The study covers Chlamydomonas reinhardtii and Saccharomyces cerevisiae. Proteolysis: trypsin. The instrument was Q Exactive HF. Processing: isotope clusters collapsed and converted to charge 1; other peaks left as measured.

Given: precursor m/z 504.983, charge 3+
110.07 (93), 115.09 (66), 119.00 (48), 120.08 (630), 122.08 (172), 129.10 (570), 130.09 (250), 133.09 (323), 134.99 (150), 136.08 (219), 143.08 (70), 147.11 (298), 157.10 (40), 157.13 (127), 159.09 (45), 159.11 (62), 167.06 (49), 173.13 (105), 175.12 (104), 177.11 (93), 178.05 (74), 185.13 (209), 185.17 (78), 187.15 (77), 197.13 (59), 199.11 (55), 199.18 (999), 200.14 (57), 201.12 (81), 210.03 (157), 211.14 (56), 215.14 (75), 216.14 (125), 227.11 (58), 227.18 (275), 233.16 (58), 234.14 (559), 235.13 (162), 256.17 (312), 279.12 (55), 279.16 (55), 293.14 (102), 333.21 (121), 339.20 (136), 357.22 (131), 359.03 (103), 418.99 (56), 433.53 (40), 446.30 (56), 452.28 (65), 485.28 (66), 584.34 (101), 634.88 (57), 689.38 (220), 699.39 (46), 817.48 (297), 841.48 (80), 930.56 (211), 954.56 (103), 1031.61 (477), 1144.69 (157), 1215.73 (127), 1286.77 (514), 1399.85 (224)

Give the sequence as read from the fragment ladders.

Neutral mass 1511.927 Da (precursor m/z 504.983, 3+).

y series, read from the C-terminus, beginning at water plus a proton (19.018):
y1 147.11: +128.09 = K
y2 234.14: +87.03 = S
y3 333.21: +99.07 = V
y4 446.30: +113.09 = L/I
y6 689.38: +243.08 = a gap, perhaps D + Q, or E + N
y7 817.48: +128.10 = K
y8 930.56: +113.08 = L/I
y9 1031.61: +101.05 = T
y10 1144.69: +113.08 = L/I
y11 1215.73: +71.04 = A
y12 1286.77: +71.04 = A
y13 1399.85: +113.08 = L/I
Gap from the last y ion to MH+: 113.08 = L/I

That gives LLAALTLK{243.08}LVSK; these steps do not settle the rest. Leu and Ile weigh the same, so both are written L.

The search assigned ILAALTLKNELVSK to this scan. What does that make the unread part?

- NE: calculated 243.086, observed 243.08
Peptide mass: 1511.929 Da (calculated).

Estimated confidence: near certain, 99%
Interpreted peaks: 147.11 is y(1), 234.14 is y(2), 333.21 is y(3), 446.30 is y(4), 689.38 is y(6), 817.48 is y(7), 930.56 is y(8), 1031.61 is y(9), 1144.69 is y(10), 1215.73 is y(11), 1286.77 is y(12), 1399.85 is y(13), 227.18 is b(2), 129.10 is y(1)-H2O, 130.09 is y(1)-NH3, 216.14 is y(2)-H2O, 215.14 is y(4)-NH3++, 634.88 is y(12)-H2O++, 199.18 is a(2), 115.09 is internal-AA-CO, 143.08 is internal-AA, 157.13 is internal-LA-CO, 185.13 is internal-LA, 256.17 is internal-LAA